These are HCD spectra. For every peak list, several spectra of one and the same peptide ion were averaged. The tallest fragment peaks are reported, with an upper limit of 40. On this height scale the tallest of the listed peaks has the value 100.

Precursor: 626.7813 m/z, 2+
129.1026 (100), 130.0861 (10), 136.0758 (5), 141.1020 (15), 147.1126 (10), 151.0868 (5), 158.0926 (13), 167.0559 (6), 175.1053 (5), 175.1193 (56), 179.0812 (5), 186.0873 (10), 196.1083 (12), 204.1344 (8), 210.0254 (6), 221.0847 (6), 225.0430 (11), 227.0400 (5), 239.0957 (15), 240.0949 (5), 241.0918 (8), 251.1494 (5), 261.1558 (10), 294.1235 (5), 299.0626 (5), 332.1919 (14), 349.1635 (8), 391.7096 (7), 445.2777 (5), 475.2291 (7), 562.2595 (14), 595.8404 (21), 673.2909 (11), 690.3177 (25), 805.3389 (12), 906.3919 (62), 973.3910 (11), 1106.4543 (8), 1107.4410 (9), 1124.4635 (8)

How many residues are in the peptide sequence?
Peptide length = 10 residues.

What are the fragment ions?
| m/z | ion |
|---|---|
| 175.1193 | y1 +R |
| 475.2291 | y4 +GQD |
| 562.2595 | y5 +S |
| 690.3177 | y6 +Q |
| 805.3389 | y7 +D |
| 906.3919 | y8 +T |
| 1124.4635 | y9 +W[+31.9898] |
| 158.0926 | y1-NH3 |
| 1106.4543 | y9-H2O |
| 1107.4410 | y9-NH3 |
| 673.2909 | b5-H2O |

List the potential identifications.
KW[+31.9898]TDQSGQDR
Assignment confidence: firm